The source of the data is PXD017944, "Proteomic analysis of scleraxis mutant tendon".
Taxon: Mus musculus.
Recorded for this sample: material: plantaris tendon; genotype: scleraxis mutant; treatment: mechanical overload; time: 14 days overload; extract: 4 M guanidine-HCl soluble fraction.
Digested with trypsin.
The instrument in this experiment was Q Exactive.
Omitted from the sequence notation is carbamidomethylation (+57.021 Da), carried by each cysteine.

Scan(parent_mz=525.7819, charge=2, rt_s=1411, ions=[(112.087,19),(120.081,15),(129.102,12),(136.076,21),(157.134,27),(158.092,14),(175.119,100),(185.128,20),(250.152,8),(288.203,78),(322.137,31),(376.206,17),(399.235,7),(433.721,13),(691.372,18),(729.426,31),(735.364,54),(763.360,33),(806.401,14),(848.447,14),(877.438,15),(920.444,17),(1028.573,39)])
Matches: {"LADALQELR + a sodium ion in place of a proton (+21.982 Da) (site open)": "good"}
Protein match: Prelamin-A/C (Lmna, P48678)
Position in protein: 241-249
Species: Mus musculus
Measured neutral mass: 1049.549 Da
What each peak is: 175.119 [y1], 288.203 [y2], 735.364 [a7], 763.360 [b7], 729.426 [y6], 322.137 [b3], 157.134 [a2], 185.128 [b2], 112.087 [imm R-NH3], 920.444 [y8-NH3], 158.092 [y1-NH3], 433.721 [y7++], 399.235 [y3-H2O]